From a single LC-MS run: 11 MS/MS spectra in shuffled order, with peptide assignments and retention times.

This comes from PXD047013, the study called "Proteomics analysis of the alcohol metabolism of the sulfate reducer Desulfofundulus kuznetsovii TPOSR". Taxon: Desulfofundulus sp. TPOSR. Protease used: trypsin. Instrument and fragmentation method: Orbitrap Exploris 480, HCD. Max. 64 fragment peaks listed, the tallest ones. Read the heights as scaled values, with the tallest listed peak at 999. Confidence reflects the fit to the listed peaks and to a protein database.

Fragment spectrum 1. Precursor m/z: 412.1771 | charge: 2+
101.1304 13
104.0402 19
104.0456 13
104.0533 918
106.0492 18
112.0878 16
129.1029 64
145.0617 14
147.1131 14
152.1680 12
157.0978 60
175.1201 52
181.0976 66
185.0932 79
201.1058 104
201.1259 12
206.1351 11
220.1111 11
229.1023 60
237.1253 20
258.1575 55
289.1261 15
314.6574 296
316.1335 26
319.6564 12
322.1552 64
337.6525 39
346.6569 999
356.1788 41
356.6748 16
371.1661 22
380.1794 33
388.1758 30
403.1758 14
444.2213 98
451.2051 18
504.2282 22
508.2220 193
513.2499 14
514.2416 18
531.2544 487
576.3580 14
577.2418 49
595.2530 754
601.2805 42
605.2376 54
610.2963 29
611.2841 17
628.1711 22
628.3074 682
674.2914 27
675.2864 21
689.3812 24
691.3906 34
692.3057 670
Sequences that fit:
1. MPSGEM(ox)R | almost certain
Labelled peaks: 104.0533: Imm-M, 112.0878: Imm-R-NH3, 145.0617: internal-SG, 157.0978: internal-PS-CO, 175.1201: y1, 185.0932: internal-PS, 201.1058: a2, 229.1023: b2, 258.1575: y2-CH4SO, 289.1261: y5-H2O^2, 314.6574: y6-CH4SO^2, 316.1335: b3, 322.1552: y2, 337.6525: y6-H2O^2, 346.6569: y6^2, 380.1794: precursor-CH4SO^2, 403.1758: precursor-H2O^2, 444.2213: y4-CH4SO, 451.2051: y3, 508.2220: y4, 531.2544: y5-CH4SO, 577.2418: y5-H2O, 595.2530: y5, 628.3074: y6-CH4SO, 674.2914: y6-H2O, 675.2864: y6-NH3, 692.3057: y6
RT: 7.4 min

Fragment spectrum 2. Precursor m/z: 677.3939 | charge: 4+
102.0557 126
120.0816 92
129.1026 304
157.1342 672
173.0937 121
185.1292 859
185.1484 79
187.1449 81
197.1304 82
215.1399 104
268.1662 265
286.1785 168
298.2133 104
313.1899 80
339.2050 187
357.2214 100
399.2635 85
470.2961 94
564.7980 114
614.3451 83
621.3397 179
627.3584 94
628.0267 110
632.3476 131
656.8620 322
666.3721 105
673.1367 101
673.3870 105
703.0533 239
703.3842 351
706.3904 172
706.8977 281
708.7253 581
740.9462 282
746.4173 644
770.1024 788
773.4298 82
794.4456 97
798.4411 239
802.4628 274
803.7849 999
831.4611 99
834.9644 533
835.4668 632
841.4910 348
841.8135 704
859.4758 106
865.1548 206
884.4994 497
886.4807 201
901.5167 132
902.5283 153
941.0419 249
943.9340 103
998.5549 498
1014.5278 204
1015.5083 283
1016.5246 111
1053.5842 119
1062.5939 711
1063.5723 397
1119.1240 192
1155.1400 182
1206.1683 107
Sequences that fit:
1. IALTAIQDLVEKVALAQNGVREAGAR | highly likely
Labelled peaks: 102.0557: Imm-E, 157.1342: a2, 173.0937: internal-TA, 185.1292: b2, 187.1449: internal-LT-CO, 197.1304: internal-LT-H2O, 215.1399: internal-LT, 268.1662: internal-ALT-H2O, 286.1785: internal-ALT, 298.2133: b3, 313.1899: internal-AIQ, 399.2635: b4, 470.2961: b5, 564.7980: y11^2, 621.3397: y12^2, 656.8620: y13^2, 673.1367: precursor-NH3^4, 673.3870: precursor-NH3^4 13C, 706.3904: y14^2, 706.8977: y14^2 13C, 708.7253: y20^3, 746.4173: y21^3, 770.1024: y22^3, 803.7849: y23^3, 834.9644: y16^2, 835.4668: y16^2 13C, 865.1548: y25^3, 884.4994: y17^2, 941.0419: y18^2, 998.5549: y19^2, 1053.5842: y20-H2O^2, 1062.5939: y20^2, 1119.1240: y21^2
RT: 47.0 min

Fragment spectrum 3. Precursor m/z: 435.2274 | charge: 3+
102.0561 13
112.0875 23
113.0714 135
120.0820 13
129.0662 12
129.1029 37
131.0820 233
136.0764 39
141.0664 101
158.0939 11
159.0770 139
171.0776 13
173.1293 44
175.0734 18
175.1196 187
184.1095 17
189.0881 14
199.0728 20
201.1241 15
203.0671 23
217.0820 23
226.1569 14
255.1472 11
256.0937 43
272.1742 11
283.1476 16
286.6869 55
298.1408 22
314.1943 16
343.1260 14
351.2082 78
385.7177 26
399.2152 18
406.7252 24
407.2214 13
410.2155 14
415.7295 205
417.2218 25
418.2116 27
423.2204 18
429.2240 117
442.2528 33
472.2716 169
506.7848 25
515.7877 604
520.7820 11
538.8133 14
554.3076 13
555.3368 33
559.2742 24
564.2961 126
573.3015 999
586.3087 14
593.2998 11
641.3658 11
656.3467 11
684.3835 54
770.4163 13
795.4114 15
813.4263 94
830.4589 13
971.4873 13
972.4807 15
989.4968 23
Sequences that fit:
1. GTDSIEEIQRR | almost certain
Labelled peaks: 102.0561: Imm-E, 112.0875: Imm-R-NH3, 131.0820: a2, 141.0664: b2-H2O, 158.0939: y1-NH3, 159.0770: b2, 173.1293: internal-SI-CO, 175.0734: internal-DS-CO, 175.1196: y1, 189.0881: internal-TD-CO, 199.0728: internal-TD-H2O, 201.1241: internal-SI, 203.0671: internal-DS, 217.0820: internal-TD, 256.0937: b3-H2O, 286.6869: y4^2, 314.1943: y2-NH3, 343.1260: b4-H2O, 351.2082: y5^2, 406.7252: y6-H2O^2, 415.7295: y6^2, 429.2240: precursor-H2O^3, 442.2528: y3-NH3, 472.2716: y7^2, 506.7848: y8-H2O^2, 515.7877: y8^2, 555.3368: y4-NH3, 564.2961: y9-H2O^2, 573.3015: y9^2, 684.3835: y5-NH3, 813.4263: y6-NH3, 830.4589: y6
RT: 14.1 min

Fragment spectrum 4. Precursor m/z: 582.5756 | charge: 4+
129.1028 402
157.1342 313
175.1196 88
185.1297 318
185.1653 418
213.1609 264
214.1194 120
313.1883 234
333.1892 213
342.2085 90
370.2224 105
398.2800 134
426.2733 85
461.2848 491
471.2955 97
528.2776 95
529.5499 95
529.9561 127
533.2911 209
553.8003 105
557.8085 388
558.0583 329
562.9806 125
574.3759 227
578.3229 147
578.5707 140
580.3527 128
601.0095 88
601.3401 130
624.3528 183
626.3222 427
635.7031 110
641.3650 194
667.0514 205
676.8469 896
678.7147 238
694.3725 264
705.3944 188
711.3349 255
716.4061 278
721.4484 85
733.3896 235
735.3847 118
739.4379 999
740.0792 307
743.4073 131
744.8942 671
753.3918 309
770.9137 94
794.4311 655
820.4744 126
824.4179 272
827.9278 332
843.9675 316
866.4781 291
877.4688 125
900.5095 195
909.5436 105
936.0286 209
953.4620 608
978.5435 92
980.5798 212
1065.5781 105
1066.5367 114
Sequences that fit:
1. VNDKALVVTADREENVIKSAR | almost certain
Labelled peaks: 175.1196: y1, 214.1194: b2, 333.1892: y3, 461.2848: y4, 528.2776: b5, 529.9561: y14^3, 557.8085: y20^4, 558.0583: y20^4 13C, 562.9806: y15^3, 574.3759: y5, 578.3229: precursor-NH3^4, 578.5707: precursor-NH3^4 13C, 601.3401: y10^2, 624.3528: y17^3, 641.3650: b6, 667.0514: y18^3, 694.3725: y12^2, 705.3944: y19^3, 743.4073: y20^3, 744.8942: y13^2, 770.9137: b14^2, 794.4311: y14^2, 827.9278: b15^2, 843.9675: y15^2, 877.4688: b16^2, 900.5095: y16^2, 936.0286: y17^2
Probably co-isolated: LAAGLPPEAVVK/2 at m/z 582.86, with 185.1297: b2, 313.1883: b4, 426.2733: b5, 739.4379: y7, 909.5436: y9, 980.5798: y10
RT: 23.3 min

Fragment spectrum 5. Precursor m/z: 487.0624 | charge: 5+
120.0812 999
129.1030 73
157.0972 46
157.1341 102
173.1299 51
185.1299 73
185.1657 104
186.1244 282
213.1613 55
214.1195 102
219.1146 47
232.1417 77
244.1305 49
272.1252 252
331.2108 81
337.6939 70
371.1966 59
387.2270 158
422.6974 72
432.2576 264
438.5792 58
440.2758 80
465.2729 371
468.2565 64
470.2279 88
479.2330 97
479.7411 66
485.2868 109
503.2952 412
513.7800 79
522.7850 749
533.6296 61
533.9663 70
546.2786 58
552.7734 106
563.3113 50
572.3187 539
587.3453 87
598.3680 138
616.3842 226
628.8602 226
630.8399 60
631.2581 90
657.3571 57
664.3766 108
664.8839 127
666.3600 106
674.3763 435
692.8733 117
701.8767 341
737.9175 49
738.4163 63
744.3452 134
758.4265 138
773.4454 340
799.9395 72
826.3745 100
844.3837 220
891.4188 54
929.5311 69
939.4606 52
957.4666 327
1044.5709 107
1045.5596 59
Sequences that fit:
1. NVGKGGDDTLFALVDGVVSFHRK | almost certain
Labelled peaks: 120.0812: Imm-F, 129.1030: y1-H2O, 157.0972: internal-VG, 157.1341: internal-AL-CO, 185.1299: internal-AL, 185.1657: internal-LV-CO, 186.1244: a2, 213.1613: internal-LV, 214.1195: b2, 219.1146: internal-FA, 272.1252: internal-VDG, 337.6939: y5^2, 371.1966: internal-VDGV, 387.2270: y6^2, 422.6974: b9^2, 440.2758: y3, 465.2729: y8^2, 470.2279: b10-H2O^2, 479.2330: b10^2, 513.7800: y9-H2O^2, 522.7850: y9^2, 552.7734: b11^2, 563.3113: y10-H2O^2, 572.3187: y10^2, 587.3453: y4, 628.8602: y11^2, 657.3571: y5-NH3, 664.3766: y12^2, 664.8839: y12^2 13C, 674.3763: y5, 737.9175: y13^2, 738.4163: y13^2 13C, 773.4454: y6, 826.3745: b9-H2O, 844.3837: b9, 929.5311: y8, 939.4606: b10-H2O, 957.4666: b10, 1044.5709: y9
RT: 40.2 min

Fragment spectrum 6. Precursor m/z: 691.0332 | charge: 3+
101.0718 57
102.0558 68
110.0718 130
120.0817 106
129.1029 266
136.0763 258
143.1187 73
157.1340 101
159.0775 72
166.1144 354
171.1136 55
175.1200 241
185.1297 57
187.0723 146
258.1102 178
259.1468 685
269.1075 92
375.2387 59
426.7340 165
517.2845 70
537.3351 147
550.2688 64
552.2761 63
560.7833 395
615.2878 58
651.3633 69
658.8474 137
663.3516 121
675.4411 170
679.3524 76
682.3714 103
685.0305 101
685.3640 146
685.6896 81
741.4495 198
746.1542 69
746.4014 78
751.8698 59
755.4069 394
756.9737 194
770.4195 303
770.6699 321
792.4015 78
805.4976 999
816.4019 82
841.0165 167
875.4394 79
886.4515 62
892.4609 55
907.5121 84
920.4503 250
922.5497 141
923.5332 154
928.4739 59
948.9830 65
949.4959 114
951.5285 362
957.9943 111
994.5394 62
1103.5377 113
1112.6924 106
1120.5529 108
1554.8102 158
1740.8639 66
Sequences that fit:
1. GILREGEPVPMFIDGERR | almost certain
Labelled peaks: 102.0558: Imm-E, 120.0817: Imm-F, 143.1187: a2, 159.0775: internal-EG-CO, 166.1144: y2^2, 171.1136: b2, 175.1200: y1, 187.0723: internal-EG, 259.1468: y4^2, 426.7340: b8^2, 517.2845: y4, 552.2761: y9-NH3^2, 560.7833: y9^2, 615.2878: y5-NH3, 658.8474: y11^2, 685.0305: precursor-H2O^3, 685.3640: precursor-NH3^3, 751.8698: y13^2, 755.4069: b7, 816.4019: y14^2, 875.4394: y7-NH3, 892.4609: y7, 923.5332: a9, 948.9830: b17^2, 951.5285: b9, 1103.5377: y9-NH3, 1120.5529: y9, 1554.8102: b14, 1740.8639: b16
RT: 27.9 min

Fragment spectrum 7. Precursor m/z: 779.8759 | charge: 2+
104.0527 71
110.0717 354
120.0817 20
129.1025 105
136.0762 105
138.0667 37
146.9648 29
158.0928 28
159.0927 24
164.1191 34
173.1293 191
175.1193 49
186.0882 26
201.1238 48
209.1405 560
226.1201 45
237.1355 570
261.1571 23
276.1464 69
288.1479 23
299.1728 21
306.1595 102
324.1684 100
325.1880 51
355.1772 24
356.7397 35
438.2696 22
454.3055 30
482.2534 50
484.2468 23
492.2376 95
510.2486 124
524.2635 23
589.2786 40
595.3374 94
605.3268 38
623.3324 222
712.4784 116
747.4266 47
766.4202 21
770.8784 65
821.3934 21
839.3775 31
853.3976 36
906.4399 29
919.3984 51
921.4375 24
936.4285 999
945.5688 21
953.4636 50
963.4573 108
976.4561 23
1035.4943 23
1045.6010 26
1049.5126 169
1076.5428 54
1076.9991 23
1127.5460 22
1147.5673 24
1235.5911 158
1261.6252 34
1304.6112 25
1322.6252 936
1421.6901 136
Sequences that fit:
1. HVSWIPSYGPEMR | highly likely
Labelled peaks: 104.0527: Imm-M, 110.0717: Imm-H, 136.0762: Imm-Y, 158.0928: y1-NH3, 159.0927: Imm-W, 175.1193: y1, 209.1405: a2, 237.1355: b2, 288.1479: y2-H2O, 306.1595: y2, 324.1684: b3, 482.2534: a4, 492.2376: b4-H2O, 510.2486: b4, 589.2786: y5, 595.3374: a5, 605.3268: b5-H2O, 623.3324: b5, 770.8784: precursor-H2O^2, 839.3775: y7, 919.3984: y8-NH3, 936.4285: y8, 1049.5126: y9, 1235.5911: y10, 1304.6112: y11-H2O, 1322.6252: y11, 1421.6901: y12
Probably co-isolated: NALNALGPDNIYER/2 at m/z 780.40, with 186.0882: b2, 299.1728: b3, 906.4399: y7, 963.4573: y8, 1076.5428: y9, 1261.6252: y11
RT: 28.2 min

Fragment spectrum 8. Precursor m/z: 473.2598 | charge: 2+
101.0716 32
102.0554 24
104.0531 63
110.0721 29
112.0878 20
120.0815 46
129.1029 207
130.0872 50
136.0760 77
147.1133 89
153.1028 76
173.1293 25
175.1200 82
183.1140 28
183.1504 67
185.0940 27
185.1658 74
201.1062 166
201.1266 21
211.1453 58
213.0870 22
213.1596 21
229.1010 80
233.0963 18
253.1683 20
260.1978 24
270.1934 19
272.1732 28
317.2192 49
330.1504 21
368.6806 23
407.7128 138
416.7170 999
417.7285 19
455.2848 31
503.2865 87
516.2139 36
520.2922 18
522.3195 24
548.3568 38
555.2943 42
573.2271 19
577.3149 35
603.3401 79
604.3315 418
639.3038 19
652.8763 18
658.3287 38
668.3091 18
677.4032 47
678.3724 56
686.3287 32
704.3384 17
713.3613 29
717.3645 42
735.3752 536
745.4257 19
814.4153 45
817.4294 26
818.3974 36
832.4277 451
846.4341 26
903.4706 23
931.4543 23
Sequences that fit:
1. IPMTGEGLK | almost certain
Labelled peaks: 102.0554: Imm-E, 104.0531: Imm-M, 129.1029: y1-H2O, 130.0872: y1-NH3, 147.1133: y1, 183.1504: a2, 201.1062: internal-PM-CO, 211.1453: b2, 229.1010: internal-PM, 233.0963: internal-MT, 260.1978: y2, 317.2192: y3, 330.1504: internal-PMT, 407.7128: y8-H2O^2, 416.7170: y8^2, 503.2865: y5, 516.2139: internal-PMTGE, 604.3315: y6, 668.3091: b7-H2O, 717.3645: y7-H2O, 735.3752: y7, 814.4153: y8-H2O, 832.4277: y8
RT: 17.7 min

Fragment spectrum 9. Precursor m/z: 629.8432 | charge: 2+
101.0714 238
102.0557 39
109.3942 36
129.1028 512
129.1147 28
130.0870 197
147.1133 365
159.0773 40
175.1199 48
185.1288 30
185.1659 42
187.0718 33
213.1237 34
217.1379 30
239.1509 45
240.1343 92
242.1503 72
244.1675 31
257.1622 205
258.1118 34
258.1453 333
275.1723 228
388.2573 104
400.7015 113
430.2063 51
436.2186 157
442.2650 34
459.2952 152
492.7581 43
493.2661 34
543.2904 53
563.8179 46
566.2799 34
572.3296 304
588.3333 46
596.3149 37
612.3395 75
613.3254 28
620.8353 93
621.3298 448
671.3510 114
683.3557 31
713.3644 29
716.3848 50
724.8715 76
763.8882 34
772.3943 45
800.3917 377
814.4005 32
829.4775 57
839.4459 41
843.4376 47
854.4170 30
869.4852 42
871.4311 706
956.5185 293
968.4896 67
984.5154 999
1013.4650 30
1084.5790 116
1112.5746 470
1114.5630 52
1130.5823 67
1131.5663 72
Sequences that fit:
1. DASRLQEALQK | almost certain
Labelled peaks: 101.0714: Imm-Q, 102.0557: Imm-E, 129.1028: y1-H2O, 129.1147: Imm-R, 130.0870: y1-NH3, 147.1133: y1, 159.0773: a2, 185.1288: internal-AL, 187.0718: b2, 242.1503: internal-LQ, 257.1622: y2-H2O, 258.1118: internal-QE, 258.1453: y2-NH3, 275.1723: y2, 388.2573: y3, 400.7015: b7^2, 430.2063: b4, 436.2186: b8^2, 442.2650: y4-NH3, 459.2952: y4, 492.7581: b9^2, 543.2904: b5, 563.8179: y10-NH3^2, 572.3296: y10^2, 588.3333: y5, 620.8353: precursor-H2O^2, 621.3298: precursor-NH3^2, 671.3510: b6, 772.3943: a7, 800.3917: b7, 829.4775: y7, 843.4376: a8, 871.4311: b8, 956.5185: a9, 984.5154: b9, 1084.5790: a10, 1112.5746: b10
RT: 17.3 min

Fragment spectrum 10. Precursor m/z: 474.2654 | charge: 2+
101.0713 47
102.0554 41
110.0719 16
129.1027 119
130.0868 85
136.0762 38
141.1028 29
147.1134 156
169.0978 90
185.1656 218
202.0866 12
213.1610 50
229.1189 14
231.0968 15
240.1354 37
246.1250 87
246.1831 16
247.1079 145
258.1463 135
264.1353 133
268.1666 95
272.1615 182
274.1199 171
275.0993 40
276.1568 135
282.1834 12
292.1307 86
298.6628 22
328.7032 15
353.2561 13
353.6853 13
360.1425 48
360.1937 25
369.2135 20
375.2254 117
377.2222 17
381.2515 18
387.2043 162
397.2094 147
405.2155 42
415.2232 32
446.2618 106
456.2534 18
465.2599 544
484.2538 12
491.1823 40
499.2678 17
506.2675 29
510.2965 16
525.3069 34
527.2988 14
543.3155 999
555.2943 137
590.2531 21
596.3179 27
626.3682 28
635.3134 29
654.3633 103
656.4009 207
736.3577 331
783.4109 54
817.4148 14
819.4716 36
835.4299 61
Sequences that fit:
1. QYIPAVEK | almost certain
Labelled peaks: 101.0713: a1, 102.0554: Imm-E, 129.1027: y1-H2O, 130.0868: y1-NH3, 136.0762: Imm-Y, 141.1028: internal-PA-CO, 147.1134: y1, 169.0978: internal-PA, 229.1189: internal-VE, 258.1463: y2-H2O, 264.1353: a2, 268.1666: internal-PAV, 272.1615: y5^2, 274.1199: b2-H2O, 276.1568: y2, 282.1834: internal-IPA, 292.1307: b2, 328.7032: y6^2, 375.2254: y3, 377.2222: a3, 381.2515: internal-IPAV, 387.2043: b3-H2O, 397.2094: internal-PAVE, 405.2155: b3, 446.2618: y4, 465.2599: precursor-H2O^2, 484.2538: b4-H2O, 525.3069: y5-H2O, 543.3155: y5, 555.2943: b5-H2O, 654.3633: b6-H2O, 656.4009: y6, 783.4109: b7-H2O, 819.4716: y7
Probably co-isolated: LVTEEMVK/2 at m/z 474.76, with 213.1610: b2, 246.1831: y2, 506.2675: y4, 635.3134: y5, 736.3577: y6, 835.4299: y7
RT: 17.2 min

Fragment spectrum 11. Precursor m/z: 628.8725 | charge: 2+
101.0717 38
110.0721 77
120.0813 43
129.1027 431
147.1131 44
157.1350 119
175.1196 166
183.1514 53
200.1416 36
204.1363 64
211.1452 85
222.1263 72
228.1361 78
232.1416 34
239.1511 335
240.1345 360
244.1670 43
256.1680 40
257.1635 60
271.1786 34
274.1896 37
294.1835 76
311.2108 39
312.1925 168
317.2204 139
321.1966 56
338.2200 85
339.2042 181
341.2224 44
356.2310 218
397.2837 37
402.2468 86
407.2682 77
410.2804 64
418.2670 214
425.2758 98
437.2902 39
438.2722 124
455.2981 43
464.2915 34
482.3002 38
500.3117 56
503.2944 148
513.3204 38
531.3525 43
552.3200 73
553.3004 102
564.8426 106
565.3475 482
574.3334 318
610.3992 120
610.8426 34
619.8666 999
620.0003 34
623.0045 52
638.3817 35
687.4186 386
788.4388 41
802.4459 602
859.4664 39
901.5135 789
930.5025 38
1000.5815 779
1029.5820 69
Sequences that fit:
1. QKVVDLATGLGR | almost certain
Labelled peaks: 101.0717: a1, 175.1196: y1, 228.1361: internal-GLG, 232.1416: y2, 239.1511: b2-H2O, 240.1345: b2-NH3, 257.1635: b2, 338.2200: b3-H2O, 339.2042: b3-NH3, 356.2310: b3, 402.2468: y4, 437.2902: b4-H2O, 438.2722: b4-NH3, 455.2981: b4, 503.2944: y5, 552.3200: b5-H2O, 553.3004: b5-NH3, 564.8426: y11^2, 574.3334: y6, 619.8666: precursor-H2O^2, 687.4186: y7, 802.4459: y8, 901.5135: y9, 1000.5815: y10
RT: 21.4 min